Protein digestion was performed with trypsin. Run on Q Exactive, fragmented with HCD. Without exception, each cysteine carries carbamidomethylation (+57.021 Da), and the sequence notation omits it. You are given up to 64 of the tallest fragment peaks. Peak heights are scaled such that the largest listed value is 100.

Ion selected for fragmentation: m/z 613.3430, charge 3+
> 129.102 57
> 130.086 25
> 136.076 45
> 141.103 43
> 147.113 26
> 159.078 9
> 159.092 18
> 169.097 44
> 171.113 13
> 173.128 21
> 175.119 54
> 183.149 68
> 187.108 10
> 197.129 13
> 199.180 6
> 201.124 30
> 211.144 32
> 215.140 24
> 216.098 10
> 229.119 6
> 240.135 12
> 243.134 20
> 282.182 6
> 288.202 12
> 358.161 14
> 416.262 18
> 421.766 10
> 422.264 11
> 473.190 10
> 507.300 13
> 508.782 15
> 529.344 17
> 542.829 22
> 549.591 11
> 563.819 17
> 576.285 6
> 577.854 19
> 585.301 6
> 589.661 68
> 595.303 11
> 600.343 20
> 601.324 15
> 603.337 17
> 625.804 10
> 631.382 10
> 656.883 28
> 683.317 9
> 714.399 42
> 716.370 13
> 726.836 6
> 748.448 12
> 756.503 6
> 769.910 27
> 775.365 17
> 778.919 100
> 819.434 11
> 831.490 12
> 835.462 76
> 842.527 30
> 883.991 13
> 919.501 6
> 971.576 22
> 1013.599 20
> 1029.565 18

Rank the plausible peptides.
APIEDLDLEGQKLLQR - confident, 99%

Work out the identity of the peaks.
175.12: y1 | 416.26: y3 | 529.34: y4 | 842.53: y7 | 421.77: y7++ | 971.58: y8 | 542.83: y9++ | 600.34: y10++ | 656.88: y11++ | 714.40: y12++ | 778.92: y13++ | 835.46: y14++ | 883.99: y15++ | 589.66: y15+++ | 169.10: b2 | 282.18: b3 | 769.91: y13-H2O++ | 141.10: a2 | 919.50: parent++ | 183.15: int. PI-CO | 201.12: int. DL-CO | 211.14: int. PI | 215.14: int. IE-CO | 229.12: int. DL | 243.13: int. IE | 358.16: int. IED | 473.19: int. EDLD